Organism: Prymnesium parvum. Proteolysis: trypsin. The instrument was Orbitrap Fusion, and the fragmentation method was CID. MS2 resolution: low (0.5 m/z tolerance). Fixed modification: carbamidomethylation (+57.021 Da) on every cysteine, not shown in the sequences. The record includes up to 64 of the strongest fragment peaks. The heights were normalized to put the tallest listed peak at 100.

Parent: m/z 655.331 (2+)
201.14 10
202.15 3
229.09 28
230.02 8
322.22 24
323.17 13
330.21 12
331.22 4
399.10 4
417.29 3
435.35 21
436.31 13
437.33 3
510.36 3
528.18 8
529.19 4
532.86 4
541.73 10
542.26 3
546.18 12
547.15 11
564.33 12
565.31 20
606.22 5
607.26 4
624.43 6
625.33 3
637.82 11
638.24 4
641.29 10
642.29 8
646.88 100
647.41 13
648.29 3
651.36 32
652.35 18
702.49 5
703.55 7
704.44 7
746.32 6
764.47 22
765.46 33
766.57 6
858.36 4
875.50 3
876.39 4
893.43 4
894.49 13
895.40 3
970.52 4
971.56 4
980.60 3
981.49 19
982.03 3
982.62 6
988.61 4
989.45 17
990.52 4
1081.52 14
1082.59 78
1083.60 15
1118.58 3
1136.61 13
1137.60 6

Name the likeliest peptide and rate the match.
VETSELSELFR
Probability correct: 99%
Also possible: none close

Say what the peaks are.
322.22: y2
435.35: y3
564.33: y4
651.36: y5
764.47: y6
893.43: y7
980.60: y8
1081.52: y9
229.09: b2
330.21: b3
546.18: b5
746.32: b7
988.61: b9
876.39: y7-NH3
399.10: b4-H2O
528.18: b5-H2O
641.29: b6-H2O
970.52: b9-H2O
201.14: a2
529.19: b5-H2O isotope